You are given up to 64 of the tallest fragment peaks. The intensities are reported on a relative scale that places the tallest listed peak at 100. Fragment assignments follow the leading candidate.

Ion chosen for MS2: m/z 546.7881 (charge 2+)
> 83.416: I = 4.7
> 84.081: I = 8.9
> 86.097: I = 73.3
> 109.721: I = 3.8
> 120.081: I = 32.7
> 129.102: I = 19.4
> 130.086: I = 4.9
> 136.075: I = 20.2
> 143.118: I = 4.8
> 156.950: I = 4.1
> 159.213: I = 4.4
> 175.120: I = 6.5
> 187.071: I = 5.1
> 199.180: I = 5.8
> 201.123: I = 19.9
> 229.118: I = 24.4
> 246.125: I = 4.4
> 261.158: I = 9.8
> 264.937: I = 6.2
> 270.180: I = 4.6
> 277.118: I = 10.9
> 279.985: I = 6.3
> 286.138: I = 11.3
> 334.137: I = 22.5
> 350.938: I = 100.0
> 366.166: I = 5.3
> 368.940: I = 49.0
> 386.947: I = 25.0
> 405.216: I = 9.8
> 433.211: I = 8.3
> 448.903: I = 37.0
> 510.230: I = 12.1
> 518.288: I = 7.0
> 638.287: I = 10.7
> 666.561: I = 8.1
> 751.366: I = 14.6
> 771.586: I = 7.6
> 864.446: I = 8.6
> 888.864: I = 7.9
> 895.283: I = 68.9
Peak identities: y1 = 175.120; y3 = 510.230; y4 = 638.287; y5 = 751.366; y6 = 864.446; b2 = 229.118; a2 = 201.123; imm(L/I) = 86.097; imm(Y) = 136.075
Ranking:
- DLLLQYD[Carbamidomethyl]R | moderate

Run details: The material is from Paramecium tetraurelia. Cleavage enzyme: trypsin. The mass spectrometer was timsTOF Pro 2.